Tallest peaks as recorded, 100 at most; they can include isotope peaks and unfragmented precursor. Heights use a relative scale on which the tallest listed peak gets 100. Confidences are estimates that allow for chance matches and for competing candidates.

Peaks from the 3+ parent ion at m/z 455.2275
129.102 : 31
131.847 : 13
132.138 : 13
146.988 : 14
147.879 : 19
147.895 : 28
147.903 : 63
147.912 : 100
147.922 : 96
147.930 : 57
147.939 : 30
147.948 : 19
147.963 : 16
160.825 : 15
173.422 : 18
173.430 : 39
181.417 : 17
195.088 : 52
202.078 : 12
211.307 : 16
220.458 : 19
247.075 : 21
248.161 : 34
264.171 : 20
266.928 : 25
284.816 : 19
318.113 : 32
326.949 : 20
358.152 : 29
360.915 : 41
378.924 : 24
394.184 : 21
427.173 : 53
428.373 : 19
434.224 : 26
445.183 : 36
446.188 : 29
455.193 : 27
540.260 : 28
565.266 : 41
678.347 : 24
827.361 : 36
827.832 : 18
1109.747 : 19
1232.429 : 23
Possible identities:
1. GHYSIQIMDATK	high, 99%
Theoretical neutral mass: 1362.6602 Da; Error: +0.4 ppm; Intensity explained: 28%; Cleavages seen: 7 of 11; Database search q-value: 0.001; Order not shown by the fragments: G1-H2, I5-Q6, D9-A10, T11-K12
Peak assignments: y1-H2O (129.10), b2 (195.09), y2 (248.16), internal-MDA (318.11), b3 (358.15), b4-H2O (427.17), y4 (434.22), b4 (445.18), b5-H2O (540.26), y5 (565.27), y6 (678.35)

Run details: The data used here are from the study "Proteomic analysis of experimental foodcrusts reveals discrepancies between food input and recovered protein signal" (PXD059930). Enzyme: trypsin. Fragment spectra were generated by HCD and measured on Orbitrap Fusion.